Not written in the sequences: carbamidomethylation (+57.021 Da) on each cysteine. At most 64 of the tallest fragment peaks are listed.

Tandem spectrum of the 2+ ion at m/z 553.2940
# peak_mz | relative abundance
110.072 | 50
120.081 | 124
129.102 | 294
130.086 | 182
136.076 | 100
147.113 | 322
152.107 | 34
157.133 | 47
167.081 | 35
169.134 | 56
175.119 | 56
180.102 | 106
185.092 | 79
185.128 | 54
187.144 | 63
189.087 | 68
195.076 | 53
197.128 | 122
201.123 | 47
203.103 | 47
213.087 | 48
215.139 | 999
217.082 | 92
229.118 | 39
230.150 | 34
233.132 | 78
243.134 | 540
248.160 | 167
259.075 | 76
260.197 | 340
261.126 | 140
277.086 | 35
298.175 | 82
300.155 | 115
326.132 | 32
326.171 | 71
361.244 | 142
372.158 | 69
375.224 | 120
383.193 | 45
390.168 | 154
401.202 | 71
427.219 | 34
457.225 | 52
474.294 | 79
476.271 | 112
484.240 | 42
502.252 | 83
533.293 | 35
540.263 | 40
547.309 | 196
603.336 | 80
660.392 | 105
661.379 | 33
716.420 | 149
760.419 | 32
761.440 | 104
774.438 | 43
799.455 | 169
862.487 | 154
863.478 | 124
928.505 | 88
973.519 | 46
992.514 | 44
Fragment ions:
y1-H2O 129.102
y1-NH3 130.086
y1 147.113
internal EV-CO 201.123
a2 215.139
internal EV 229.118
internal M[Oxidation]L-CO 233.132
b2 243.134
internal EM[Oxidation]-H2O 259.075
y2 260.197
internal M[Oxidation]L 261.126
internal EM[Oxidation] 277.086
b3-CH4SO 326.171
b3-H2O 372.158
y3 375.224
b3 390.168
y4 474.294
y5 603.336
y6 716.420
y7-CH4SO 799.455
y8-CH4SO 928.505
Leading candidate: LEM[Oxidation]LEVDLK (0.95)
Modified residues: oxidation on M3 | Elemental formula: C48H84N10O17S | Theoretical neutral mass: 1104.5737 Da | Mass error: -0.2 ppm | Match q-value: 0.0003 | Neutral mass: 1104.573 Da | Order taken from the database: L1-E2

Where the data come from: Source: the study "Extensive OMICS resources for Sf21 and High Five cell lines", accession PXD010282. Species listed for the study: Spodoptera frugiperda and Trichoplusia ni. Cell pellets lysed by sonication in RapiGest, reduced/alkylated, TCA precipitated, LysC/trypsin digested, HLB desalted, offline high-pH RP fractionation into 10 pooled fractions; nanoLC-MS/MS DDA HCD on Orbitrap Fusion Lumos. Recorded for this sample: strain: Sf21; material: cells; extract: tryptic peptides, high pH reversed-phase prefractionated; method: MaxQuant Andromeda peak list, HCD FTMS. The proteins were cleaved with trypsin. Fragment m/z values are singly charged equivalents where a charge could be assigned, and as recorded otherwise.